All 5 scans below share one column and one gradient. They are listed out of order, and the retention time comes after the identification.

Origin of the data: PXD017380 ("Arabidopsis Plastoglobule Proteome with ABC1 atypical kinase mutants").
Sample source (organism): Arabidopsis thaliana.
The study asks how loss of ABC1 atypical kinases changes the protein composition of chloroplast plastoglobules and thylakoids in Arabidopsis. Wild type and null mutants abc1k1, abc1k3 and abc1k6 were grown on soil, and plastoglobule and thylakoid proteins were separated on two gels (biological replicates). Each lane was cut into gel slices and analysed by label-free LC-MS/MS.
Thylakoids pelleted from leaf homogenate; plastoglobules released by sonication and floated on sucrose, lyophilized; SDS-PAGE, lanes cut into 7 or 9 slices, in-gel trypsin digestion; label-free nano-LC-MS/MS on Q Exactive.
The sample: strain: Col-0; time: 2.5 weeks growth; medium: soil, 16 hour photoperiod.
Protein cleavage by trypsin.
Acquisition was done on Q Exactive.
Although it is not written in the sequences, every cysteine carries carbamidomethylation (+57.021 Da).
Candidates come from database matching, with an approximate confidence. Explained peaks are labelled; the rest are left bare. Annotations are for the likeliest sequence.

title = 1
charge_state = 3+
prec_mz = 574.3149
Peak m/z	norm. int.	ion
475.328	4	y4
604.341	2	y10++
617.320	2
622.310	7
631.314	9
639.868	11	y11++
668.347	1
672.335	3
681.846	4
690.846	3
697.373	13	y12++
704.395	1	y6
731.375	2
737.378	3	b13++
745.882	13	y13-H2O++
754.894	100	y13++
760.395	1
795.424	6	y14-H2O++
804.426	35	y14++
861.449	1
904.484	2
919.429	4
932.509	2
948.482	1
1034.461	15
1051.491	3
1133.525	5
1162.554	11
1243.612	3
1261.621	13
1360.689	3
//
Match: LVDDASRFLNDKVTK
Confidence: near certain, 99%
Elution time: 29.5 minutes

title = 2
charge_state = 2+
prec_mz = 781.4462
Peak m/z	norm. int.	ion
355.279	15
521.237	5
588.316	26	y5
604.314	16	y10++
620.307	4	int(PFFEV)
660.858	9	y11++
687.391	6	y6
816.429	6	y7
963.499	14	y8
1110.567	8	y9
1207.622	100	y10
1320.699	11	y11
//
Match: LKLPFFEVPTGWK
Confidence: near certain, 99%
Elution time: 40.4 minutes

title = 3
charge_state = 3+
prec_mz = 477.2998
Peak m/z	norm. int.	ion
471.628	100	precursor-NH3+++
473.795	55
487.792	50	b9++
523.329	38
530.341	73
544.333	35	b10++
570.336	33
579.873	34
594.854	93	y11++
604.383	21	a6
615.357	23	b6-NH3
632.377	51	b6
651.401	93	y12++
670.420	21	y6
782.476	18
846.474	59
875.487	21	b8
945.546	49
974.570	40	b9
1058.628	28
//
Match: KLYGGIKDVLVPK
Confidence: near certain, 99%
Elution time: 29.7 minutes

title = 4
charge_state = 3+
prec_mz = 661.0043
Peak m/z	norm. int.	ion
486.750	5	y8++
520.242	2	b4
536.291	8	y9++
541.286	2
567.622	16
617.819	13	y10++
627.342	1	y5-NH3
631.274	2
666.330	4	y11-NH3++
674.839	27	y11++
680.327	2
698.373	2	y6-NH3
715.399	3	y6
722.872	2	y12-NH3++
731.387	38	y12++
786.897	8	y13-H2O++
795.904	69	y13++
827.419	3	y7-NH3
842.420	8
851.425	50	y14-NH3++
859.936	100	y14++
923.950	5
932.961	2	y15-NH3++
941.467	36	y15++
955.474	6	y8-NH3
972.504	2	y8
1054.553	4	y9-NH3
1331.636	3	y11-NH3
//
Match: VYQELNYVQEAQNARR
Confidence: near certain, 99%
Elution time: 30.2 minutes

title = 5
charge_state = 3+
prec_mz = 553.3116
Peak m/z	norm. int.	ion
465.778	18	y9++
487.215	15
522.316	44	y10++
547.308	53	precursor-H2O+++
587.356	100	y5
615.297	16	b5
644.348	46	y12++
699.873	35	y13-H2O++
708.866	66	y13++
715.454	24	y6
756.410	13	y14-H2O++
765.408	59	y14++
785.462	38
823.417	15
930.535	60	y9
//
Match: KLEEDLGSAKGEILR
Confidence: near certain, 99%
Elution time: 28.8 minutes